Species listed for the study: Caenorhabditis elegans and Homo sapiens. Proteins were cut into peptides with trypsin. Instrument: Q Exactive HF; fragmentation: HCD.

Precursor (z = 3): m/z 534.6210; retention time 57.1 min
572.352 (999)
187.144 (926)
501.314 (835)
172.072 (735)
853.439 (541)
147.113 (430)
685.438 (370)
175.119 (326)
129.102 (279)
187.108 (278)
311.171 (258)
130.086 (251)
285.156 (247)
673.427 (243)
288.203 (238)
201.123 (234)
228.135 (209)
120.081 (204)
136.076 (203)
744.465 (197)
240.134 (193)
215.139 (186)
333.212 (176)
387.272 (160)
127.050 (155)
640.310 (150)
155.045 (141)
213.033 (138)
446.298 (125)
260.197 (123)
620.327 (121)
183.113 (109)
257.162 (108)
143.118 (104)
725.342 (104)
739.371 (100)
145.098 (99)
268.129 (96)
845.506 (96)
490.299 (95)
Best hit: LNQDSQATAGGILK[Carboxymethyl]K (prob. 0.75)
Neutral mass: 1600.841 Da
Marked peaks:
572.352 (999) none
187.144 (926) none
501.314 (835) none
172.072 (735) none
853.439 (541) none
147.113 (430) y1
685.438 (370) none
175.119 (326) none
129.102 (279) y1-H2O
187.108 (278) none
311.171 (258) none
130.086 (251) y1-NH3
285.156 (247) none
673.427 (243) y6
288.203 (238) none
201.123 (234) none
228.135 (209) b2
120.081 (204) none
136.076 (203) none
744.465 (197) y7
240.134 (193) none
215.139 (186) y3-NH3++
333.212 (176) y2
387.272 (160) none
127.050 (155) none
640.310 (150) none
155.045 (141) none
213.033 (138) none
446.298 (125) y3
260.197 (123) none
620.327 (121) none
183.113 (109) none
257.162 (108) none
143.118 (104) none
725.342 (104) none
739.371 (100) none
145.098 (99) none
268.129 (96) none
845.506 (96) y8
490.299 (95) none